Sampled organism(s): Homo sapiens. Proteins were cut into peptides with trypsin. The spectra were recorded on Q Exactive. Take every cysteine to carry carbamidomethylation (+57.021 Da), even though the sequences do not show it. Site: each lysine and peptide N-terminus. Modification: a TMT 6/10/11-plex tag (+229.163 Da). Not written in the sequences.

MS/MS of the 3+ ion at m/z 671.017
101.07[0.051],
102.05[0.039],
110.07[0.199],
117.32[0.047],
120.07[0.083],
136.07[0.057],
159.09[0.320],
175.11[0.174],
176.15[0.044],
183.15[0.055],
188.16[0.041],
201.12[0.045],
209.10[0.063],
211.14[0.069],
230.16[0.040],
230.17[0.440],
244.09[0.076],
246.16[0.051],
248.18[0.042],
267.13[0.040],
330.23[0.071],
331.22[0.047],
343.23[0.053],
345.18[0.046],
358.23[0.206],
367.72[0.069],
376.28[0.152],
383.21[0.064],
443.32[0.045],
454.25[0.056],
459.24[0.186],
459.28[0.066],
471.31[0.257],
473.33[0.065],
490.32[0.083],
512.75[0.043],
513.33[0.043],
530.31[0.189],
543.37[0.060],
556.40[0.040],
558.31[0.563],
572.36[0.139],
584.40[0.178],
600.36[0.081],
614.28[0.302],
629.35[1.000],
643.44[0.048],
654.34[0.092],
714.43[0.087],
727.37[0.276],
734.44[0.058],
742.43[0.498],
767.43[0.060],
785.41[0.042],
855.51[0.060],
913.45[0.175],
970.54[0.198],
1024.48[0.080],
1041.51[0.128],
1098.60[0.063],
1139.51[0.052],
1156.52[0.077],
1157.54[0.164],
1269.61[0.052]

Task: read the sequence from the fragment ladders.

With m/z 671.017 and charge 3+, the precursor has a neutral mass of 2010.029 Da.

y series | from C-terminus | start H2O + H+ (19.018):
y2 246.16: +227.14 = a mass that would fit A + R, or L/I + N, or Q + V
y3 383.21: +137.05 = H
y4 454.25: +71.04 = A
y5 614.28: +160.03 = C(+57.02)
y6 727.37: +113.09 = L/I
y7 913.45: +186.08 = W
y8 1041.51: +128.06 = Q
y9 1156.52: +115.01 = D
y10 1269.61: +113.09 = L/I
From the final y ion to the whole peptide (MH+): 741.43 = unidentified residues

The b ladder begins at 1.007 (a proton) and is read from the N-terminus:
b? 459.24: +458.23 = a mass that would fit D + N, after taking off the terminal +229.16
b? 558.31: +99.07 = V
b? 629.35: +71.04 = A
b? 742.43: +113.08 = L/I
b? 855.51: +113.08 = L/I
b? 970.54: +115.03 = D
b? 1098.60: +128.06 = Q

From these steps alone: [gap 458.23]VALLDQWLCAH[gap 227.14]. I and L are not distinguished.

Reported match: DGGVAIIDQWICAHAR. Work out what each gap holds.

- [+229.1629]-DGG: calculated 458.233, observed 458.23
- AR: calculated 227.138, observed 227.14
Total: 2010.031 Da calculated, 2010.029 Da from the precursor.

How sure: 0.99
Identified fragments: 246.16 = y_2, 383.21 = y_3, 454.25 = y_4, 614.28 = y_5, 727.37 = y_6, 913.45 = y_7, 1041.51 = y_8, 1156.52 = y_9, 1269.61 = y_10, 459.24 = b_3, 558.31 = b_4, 629.35 = b_5, 742.43 = b_6, 855.51 = b_7, 970.54 = b_8, 1098.60 = b_9, 1024.48 = y_8-NH3, 1139.51 = y_9-NH3, 530.31 = a_4, 714.43 = a_6, 209.10 = internal AH, 244.09 = internal DQ, 159.09 = Imm-W, 230.17 = whole tag